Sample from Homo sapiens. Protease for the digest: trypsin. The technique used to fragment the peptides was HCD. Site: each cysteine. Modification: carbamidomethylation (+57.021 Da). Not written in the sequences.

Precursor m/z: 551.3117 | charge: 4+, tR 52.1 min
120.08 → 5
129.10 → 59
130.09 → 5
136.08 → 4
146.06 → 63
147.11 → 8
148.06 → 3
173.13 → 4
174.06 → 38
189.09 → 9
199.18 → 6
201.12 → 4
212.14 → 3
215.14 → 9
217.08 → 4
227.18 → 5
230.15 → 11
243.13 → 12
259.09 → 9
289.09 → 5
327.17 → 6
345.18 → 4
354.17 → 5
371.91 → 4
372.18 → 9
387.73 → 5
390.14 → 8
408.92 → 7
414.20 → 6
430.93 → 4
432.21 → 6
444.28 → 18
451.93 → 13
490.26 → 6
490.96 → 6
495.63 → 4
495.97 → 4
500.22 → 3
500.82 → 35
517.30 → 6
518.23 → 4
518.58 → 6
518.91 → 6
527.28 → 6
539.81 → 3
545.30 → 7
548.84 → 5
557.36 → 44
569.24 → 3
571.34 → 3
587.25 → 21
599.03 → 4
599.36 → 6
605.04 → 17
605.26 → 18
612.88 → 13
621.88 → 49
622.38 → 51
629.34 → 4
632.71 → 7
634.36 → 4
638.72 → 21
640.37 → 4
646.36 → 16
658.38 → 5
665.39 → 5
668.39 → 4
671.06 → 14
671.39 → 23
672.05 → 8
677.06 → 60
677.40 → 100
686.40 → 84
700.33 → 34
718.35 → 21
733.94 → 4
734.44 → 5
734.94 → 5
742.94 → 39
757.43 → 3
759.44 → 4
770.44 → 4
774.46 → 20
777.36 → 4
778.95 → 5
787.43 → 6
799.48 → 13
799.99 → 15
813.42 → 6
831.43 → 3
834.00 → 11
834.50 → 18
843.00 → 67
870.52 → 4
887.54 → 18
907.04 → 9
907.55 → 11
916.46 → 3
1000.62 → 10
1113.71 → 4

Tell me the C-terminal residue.
Lysine [K].

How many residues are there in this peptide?
18 amino acid residues.

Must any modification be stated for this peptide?
Yes, it carries acetylation on the N-terminus.

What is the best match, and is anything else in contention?
#1 [+42.0106]-MDTKSILEELLLKRSQQK: very high, 99%

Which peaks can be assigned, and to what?
129.10 -> y1-H2O+ | 130.09 -> y1-NH3+ | 146.06 -> a1+ | 147.11 -> y1+ | 173.13 -> int SI-CO | 174.06 -> b1+ | 189.09 -> int DT-CO | 199.18 -> int IL-CO | 201.12 -> int SI | 212.14 -> int TK-H2O | 215.14 -> int LE-CO | 217.08 -> int DT | 227.18 -> int IL | 230.15 -> int TK | 243.13 -> int LE | 259.09 -> int EE | 289.09 -> b2+ | 327.17 -> int DTK-H2O | 345.18 -> int DTK | 354.17 -> int LEE-H2O | 371.91 -> y9+++ | 372.18 -> int LEE | 387.73 -> y6++ | 390.14 -> b3+ | 432.21 -> int DTKS | 444.28 -> y7++ | 490.26 -> y4+ | 495.63 -> y12+++ | 495.97 -> y12+++ isotope | 500.22 -> b4-H2O+ | 500.82 -> y8++ | 518.23 -> b4+ | 548.84 -> y9-NH3++ | 557.36 -> y9++ | 587.25 -> b5-H2O+ | 605.04 -> y15+++ | 605.26 -> b5+ | 612.88 -> y10-H2O++ | 621.88 -> y10++ | 622.38 -> y10++ isotope | 629.34 -> y5-NH3+ | 638.72 -> y16+++ | 646.36 -> y5+ | 677.06 -> y17+++ | 677.40 -> y11-H2O++ | 686.40 -> y11++ | 700.33 -> b6-H2O+ | 718.35 -> b6+ | 733.94 -> y12-H2O++ | 734.44 -> y12-NH3++ | 734.94 -> y12-NH3++ isotope | 742.94 -> y12++ | 757.43 -> y6-NH3+ | 774.46 -> y6+ | 799.48 -> y13++ | 799.99 -> y13++ isotope | 813.42 -> b7-H2O+ | 831.43 -> b7+ | 834.00 -> y14-H2O++ | 834.50 -> y14-NH3++ | 843.00 -> y14++ | 870.52 -> y7-NH3+ | 887.54 -> y7+ | 1000.62 -> y8+ | 1113.71 -> y9+

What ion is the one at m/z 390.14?
The peak at m/z 390.14 comes from b3+, that is, the first 3 residues (MDT), charge 1+.